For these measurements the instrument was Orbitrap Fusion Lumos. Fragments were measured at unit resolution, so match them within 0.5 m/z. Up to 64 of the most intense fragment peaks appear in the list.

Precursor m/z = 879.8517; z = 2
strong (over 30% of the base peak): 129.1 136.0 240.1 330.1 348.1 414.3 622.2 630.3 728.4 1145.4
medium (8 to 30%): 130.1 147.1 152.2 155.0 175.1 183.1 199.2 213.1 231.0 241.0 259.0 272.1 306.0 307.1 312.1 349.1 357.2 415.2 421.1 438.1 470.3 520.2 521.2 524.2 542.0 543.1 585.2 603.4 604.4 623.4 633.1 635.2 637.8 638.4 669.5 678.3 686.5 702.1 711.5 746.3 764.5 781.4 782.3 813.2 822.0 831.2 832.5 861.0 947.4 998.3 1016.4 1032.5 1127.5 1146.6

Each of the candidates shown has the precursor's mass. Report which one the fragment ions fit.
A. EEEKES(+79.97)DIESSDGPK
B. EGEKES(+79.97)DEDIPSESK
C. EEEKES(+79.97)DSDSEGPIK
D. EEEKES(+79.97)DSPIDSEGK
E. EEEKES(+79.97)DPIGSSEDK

The answer is C, EEEKES(+79.97)DSDSEGPIK. Count of matched b and y ions: 7 for A, 1 for B, 11 for C, 6 for D and 6 for E.

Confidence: 0.99
What each peak is: 147.1 [y1 +K] | 357.2 [y3 +PI] | 414.3 [y4 +G] | 630.3 [y6 +SE] | 832.5 [y8 +SD] | 947.4 [y9 +D] | 622.2 [y11^2 +ES(+79.97)] | 686.5 [y12^2 +K] | 259.0 [b2 +EE] | 129.1 [y1-H2O] | 1016.4 [y10-H3PO4] | 1145.4 [y11-H3PO4] | 231.0 [a2] | 415.2 [y4+i] | 1146.6 [y11-H3PO4+i]